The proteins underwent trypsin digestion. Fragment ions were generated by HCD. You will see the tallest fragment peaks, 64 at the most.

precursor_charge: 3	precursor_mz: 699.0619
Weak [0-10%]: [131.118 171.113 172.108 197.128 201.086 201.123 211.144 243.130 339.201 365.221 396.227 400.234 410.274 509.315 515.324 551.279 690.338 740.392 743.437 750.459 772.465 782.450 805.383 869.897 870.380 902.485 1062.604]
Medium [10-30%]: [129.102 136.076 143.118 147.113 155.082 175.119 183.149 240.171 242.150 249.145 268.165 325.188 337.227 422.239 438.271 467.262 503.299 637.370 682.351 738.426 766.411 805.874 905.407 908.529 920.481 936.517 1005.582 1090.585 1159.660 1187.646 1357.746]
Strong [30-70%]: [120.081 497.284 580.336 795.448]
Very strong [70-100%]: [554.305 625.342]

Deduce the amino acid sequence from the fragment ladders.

Neutral mass 2094.164 Da (precursor m/z 699.0619, 3+).

In the y series, reading runs from the C-terminus and begins at water plus a proton (19.018):
y1 175.119: +156.101 = R
y? 400.234: +225.115 = a gap (could be P + Q, in either order)
y? 497.284: +97.050 = P
y? 554.305: +57.021 = G
y? 625.342: +71.037 = A
y? 738.426: +113.084 = L/I
y? 795.448: +57.022 = G
y? 908.529: +113.081 = L/I
y? 1005.582: +97.053 = P
y? 1062.604: +57.022 = G
y? 1159.660: +97.056 = P
The last y ion falls 935.51 short of MH+, which corresponds to a gap that this step does not resolve

b ions, from the N-terminus, starting at a proton (1.007):
b2 171.113: +170.106 = a gap (could be A + V, or G + L/I, in either order)
b3 268.165: +97.052 = P
b4 325.188: +57.023 = G
b5 438.271: +113.083 = L/I
b6 509.315: +71.044 = A
b? 637.370: +128.055 = a gap (could be Q, or A + G, in either order)
b? 750.459: +113.089 = L/I
b? 936.517: +186.058 = a gap (could be A + D, or E + G, in either order)
b? 1090.585: +154.068 = a gap (could be G + P, in either order)
b? 1187.646: +97.061 = P
b? 1357.746: +170.100 = a gap (could be A + V, or G + L/I, in either order)

Result: [170.106]PGLA[128.055]L[186.058]PGPLGLAGP[225.115]R, incomplete where a mass is shown. Leu and Ile weigh the same, so both are written L.

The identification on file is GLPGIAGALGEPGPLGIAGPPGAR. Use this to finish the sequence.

GL weighs 170.106, for the gap of 170.106.
GA weighs 128.059, for the gap of 128.055.
GE weighs 186.064, for the gap of 186.058.
PGA weighs 225.111, for the gap of 225.115.
The peptide's calculated mass is 2094.159 Da.

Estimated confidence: almost certain
Fragment assignments: 175.12 y_1, 400.23 y_4, 497.28 y_5, 249.15 y_5(2+), 554.31 y_6, 625.34 y_7, 738.43 y_8, 795.45 y_9, 908.53 y_10, 1005.58 y_11, 503.30 y_11(2+), 1062.60 y_12, 1159.66 y_13, 580.34 y_13(2+), 171.11 b_2, 268.17 b_3, 325.19 b_4, 438.27 b_5, 509.32 b_6, 637.37 b_8, 750.46 b_9, 936.52 b_11, 1090.59 b_13, 1187.65 b_14, 1357.75 b_16, 143.12 a_2, 240.17 a_3, 410.27 a_5, 155.08 int. PG, 183.15 int. LP-CO, 211.14 int. LP, 242.15 int. GIA, 339.20 int. PGIA, 365.22 int. PGPL, 396.23 int. PGIAG, 422.24 int. PGPLG, 467.26 int. PGIAGA